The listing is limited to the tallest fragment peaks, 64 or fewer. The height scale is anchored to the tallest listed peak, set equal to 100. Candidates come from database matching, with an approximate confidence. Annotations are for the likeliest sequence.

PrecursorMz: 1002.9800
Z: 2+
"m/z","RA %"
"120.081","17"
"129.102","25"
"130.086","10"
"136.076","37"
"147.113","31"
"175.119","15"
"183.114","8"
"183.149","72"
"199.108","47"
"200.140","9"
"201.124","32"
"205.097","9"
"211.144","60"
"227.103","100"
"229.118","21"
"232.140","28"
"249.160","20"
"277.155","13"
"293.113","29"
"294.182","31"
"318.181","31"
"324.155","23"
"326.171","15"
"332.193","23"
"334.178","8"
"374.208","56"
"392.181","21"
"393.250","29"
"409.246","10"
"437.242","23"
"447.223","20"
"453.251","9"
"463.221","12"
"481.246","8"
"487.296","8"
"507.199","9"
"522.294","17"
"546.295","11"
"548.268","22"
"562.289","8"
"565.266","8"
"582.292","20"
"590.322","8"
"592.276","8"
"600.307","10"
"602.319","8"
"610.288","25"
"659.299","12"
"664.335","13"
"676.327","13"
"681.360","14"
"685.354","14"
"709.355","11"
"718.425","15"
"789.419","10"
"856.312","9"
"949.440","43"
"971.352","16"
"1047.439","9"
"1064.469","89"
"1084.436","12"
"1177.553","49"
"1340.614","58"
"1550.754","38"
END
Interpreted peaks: 129.102 is y1-H2O, 130.086 is y1-NH3, 136.076 is imm(Y), 147.113 is y1, 201.124 is a2, 229.118 is b2, 324.155 is int(PEP), 326.171 is b3, 332.193 is y3, 374.208 is int(PIY), 392.181 is int(YIN[+0.9840]), 437.242 is int(LPEP), 447.223 is y4, 548.268 is y5, 600.307 is int(PEPIY), 602.319 is int(PIYIN[+0.9840]), 659.299 is y6-NH3, 676.327 is y6, 949.440 is y8, 1047.439 is y9-NH3, 1064.469 is y9, 1177.553 is y10, 1340.614 is y11, 1550.754 is y13
Interpretation: DLPEPIYIN[+0.9840]C[+57.0215]IQTDGQK
Chance of being right: 99%
Molecular formula: C87H137N21O31S
Share of listed intensity explained: 46%
Measured neutral mass: 2003.945 Da
Stretches of unproven order: D1-L2, P5-I6, C10-I11, G15-Q16

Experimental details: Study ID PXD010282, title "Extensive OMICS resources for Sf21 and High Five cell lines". Species in the dataset: Spodoptera frugiperda and Trichoplusia ni. The sample: strain: Sf21; material: cells; extract: tryptic peptides, high pH reversed-phase prefractionated; method: MaxQuant Andromeda peak list, HCD FTMS. Digestion enzyme: trypsin. Fragment peaks have been charge-reduced to 1+ wherever their charge could be determined.